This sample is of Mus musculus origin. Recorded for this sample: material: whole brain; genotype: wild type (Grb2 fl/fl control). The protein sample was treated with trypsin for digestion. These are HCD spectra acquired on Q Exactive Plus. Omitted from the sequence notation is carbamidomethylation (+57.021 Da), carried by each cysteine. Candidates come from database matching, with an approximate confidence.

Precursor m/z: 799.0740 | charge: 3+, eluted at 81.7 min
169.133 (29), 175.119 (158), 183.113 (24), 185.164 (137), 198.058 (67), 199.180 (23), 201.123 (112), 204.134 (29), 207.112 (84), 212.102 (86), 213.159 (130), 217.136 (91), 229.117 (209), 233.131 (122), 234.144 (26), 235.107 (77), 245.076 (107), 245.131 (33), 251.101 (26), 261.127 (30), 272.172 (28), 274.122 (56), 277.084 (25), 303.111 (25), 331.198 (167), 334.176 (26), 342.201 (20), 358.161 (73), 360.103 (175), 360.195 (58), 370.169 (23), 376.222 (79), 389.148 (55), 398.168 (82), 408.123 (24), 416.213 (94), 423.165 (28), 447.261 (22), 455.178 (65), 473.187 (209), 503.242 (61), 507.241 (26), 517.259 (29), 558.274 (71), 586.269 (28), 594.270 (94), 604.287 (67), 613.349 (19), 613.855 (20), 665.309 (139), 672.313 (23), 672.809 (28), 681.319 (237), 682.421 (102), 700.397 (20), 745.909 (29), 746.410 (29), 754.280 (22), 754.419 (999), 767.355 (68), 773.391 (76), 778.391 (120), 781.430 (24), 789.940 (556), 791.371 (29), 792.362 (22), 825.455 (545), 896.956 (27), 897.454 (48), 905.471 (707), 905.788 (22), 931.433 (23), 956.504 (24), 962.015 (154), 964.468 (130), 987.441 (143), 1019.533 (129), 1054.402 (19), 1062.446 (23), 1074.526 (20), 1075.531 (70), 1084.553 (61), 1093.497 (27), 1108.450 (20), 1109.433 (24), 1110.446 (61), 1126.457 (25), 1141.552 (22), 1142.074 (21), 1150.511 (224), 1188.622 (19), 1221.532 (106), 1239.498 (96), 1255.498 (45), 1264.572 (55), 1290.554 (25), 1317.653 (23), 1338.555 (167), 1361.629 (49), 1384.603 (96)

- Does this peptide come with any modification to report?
  No, there is none to report.

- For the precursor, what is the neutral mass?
  It comes to 2394.200 Da, via (m/z − 1.00728) × 3.

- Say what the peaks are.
  y_1 175.119
y_6 682.421
y_12++ 613.349
y_15++ 754.419
y_16++ 789.940
y_17++ 825.455
y_18++ 905.471
y_19++ 962.015
y_20++ 1019.533
y_22++ 1141.552
b_2 229.117
b_3 358.161
b_4 473.187
b_5 586.269
y_15-NH3++ 745.909
y_16-NH3++ 781.430
y_18-NH3++ 896.956
y_21-NH3++ 1075.531
b_4-H2O 455.178
a_2 201.123
a_5 558.274
int. DE 245.076
int. LC 274.122
int. CAA 303.111
int. DED 360.103
int. DLC 389.148
y_12++ isotope 613.855
y_15-NH3++ isotope 746.410
y_18-NH3++ isotope 897.454

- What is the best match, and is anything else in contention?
    LDEDLCAAPANGGSVSRPPVTLR	99%